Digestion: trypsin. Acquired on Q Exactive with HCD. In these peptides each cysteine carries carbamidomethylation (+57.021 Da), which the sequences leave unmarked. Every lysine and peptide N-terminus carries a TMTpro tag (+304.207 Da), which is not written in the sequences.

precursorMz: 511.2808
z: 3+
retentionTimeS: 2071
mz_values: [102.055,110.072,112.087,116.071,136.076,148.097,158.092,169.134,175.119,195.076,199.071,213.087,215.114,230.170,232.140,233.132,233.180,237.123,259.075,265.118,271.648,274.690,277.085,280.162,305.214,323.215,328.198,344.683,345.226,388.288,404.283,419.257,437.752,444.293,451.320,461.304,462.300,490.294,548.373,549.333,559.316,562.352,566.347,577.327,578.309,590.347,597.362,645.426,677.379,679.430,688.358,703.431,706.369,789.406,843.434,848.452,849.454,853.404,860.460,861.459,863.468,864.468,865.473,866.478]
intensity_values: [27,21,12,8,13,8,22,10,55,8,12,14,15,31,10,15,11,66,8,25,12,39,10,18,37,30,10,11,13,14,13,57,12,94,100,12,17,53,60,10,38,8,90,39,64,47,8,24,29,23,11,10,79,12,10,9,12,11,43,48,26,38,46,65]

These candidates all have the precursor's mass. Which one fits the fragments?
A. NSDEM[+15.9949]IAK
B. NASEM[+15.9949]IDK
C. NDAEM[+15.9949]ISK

The answer is NASEM[+15.9949]IDK, option B. The matched b and y ions number 2 for A, 8 for B and 2 for C.

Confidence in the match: 0.99
Ion assignments: 451.320 is y1, 566.347 is y2, 706.369 is b4, 419.257 is b1, 490.294 is b2, 577.327 is b3, 559.316 is b3-H2O, 305.214 is cleaved tag, 102.055 is imm(E), 679.430 is y3, 462.300 is a2, 789.406 is b5-CH4SO, 853.404 is b5, 688.358 is b4-H2O, 549.333 is a3